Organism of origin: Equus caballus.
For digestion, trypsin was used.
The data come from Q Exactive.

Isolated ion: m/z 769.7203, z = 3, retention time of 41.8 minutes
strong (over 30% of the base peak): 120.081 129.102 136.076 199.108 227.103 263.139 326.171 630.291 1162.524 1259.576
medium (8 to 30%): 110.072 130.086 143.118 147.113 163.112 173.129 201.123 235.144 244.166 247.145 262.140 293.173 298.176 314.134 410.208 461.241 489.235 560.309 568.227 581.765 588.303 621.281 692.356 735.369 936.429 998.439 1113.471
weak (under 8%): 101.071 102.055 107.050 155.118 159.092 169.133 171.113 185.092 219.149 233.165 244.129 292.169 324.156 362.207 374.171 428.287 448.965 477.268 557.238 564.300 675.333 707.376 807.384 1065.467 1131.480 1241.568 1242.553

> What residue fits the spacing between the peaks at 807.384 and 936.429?
The observed gap, 129.045, agrees with the residue mass of glutamate (E), 129.043.

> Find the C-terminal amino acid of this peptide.
Lysine (K).

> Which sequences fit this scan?
LSPEVYVFLPPEEDQSSKDK 99%

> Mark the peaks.
m/z 147.11: y1
m/z 262.14: y2
m/z 477.27: y4
m/z 564.30: y5
m/z 692.36: y6
m/z 807.38: y7
m/z 936.43: y8
m/z 1065.47: y9
m/z 1162.52: y10
m/z 581.77: y10 2+
m/z 1259.58: y11
m/z 630.29: y11 2+
m/z 201.12: b2
m/z 298.18: b3
m/z 129.10: y1-H2O
m/z 130.09: y1-NH3
m/z 244.13: y2-H2O
m/z 675.33: y6-NH3
m/z 1241.57: y11-H2O
m/z 1242.55: y11-NH3
m/z 621.28: y11-H2O 2+
m/z 173.13: a2
m/z 185.09: internal-SP
m/z 199.11: internal-PE-CO
m/z 219.15: internal-VF-CO
m/z 227.10: internal-PE
m/z 235.14: internal-VY-CO
m/z 247.15: internal-VF
m/z 263.14: internal-VY
m/z 314.13: internal-SPE
m/z 324.16: internal-PPE
m/z 326.17: internal-PEV
m/z 362.21: internal-VYV
m/z 410.21: internal-YVF
m/z 489.24: internal-PEVY
m/z 568.23: internal-PPEED
m/z 588.30: internal-PEVYV
m/z 735.37: internal-PEVYVF
m/z 101.07: imm Q
m/z 102.06: imm E
m/z 120.08: imm F
m/z 136.08: imm Y